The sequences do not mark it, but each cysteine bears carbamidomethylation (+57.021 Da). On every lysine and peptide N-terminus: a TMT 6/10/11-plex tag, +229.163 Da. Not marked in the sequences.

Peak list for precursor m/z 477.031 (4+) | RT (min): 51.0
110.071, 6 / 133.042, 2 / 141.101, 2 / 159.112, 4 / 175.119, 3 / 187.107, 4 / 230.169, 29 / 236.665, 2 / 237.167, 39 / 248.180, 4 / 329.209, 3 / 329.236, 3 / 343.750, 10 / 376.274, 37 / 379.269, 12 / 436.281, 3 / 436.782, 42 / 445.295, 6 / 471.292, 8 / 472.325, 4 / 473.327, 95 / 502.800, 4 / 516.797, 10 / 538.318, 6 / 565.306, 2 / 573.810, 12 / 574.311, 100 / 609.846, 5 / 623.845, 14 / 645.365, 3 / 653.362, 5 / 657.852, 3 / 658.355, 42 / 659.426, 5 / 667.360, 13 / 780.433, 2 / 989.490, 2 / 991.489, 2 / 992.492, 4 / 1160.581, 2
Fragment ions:
y1 +K	376.274
y2 +P	473.327
y2 2+	237.167
y4 +SV	659.426
b1 +V	329.236
b2 2+ +K	343.750
b3 2+ +A	379.269
b4 2+ +D	436.782
b5 2+ +C	516.797
b6 2+ +D	574.311
b7 2+ +V	623.845
b8 2+ +S	667.360
y10-NH3 2+	780.433
b6-H2O 2+	565.306
b8-H2O 2+	658.355
internal-VS-CO	159.112
internal-VS	187.107
immonium C(cam)	133.042
tag ion	230.169
Likeliest peptide: VKADCDVSVPK, firm
PTMs: only the fixed ones | Chemical formula: C75[13C]12H148N17[15N]3O24S | Calculated mass: 1904.1010 Da | Intensity explained: 84% | Protein: AHNAK nucleoprotein (Ahnak, E9Q616) | Residues: 1586-1596 | Species: Mus musculus | Neutral mass: 1904.095 Da | Stretches of unproven order: none

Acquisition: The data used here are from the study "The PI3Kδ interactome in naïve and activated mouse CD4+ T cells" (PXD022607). Organism: Mus musculus. Digestion protease: trypsin. Tandem mass spectra were obtained on Q Exactive Plus by means of HCD fragmentation.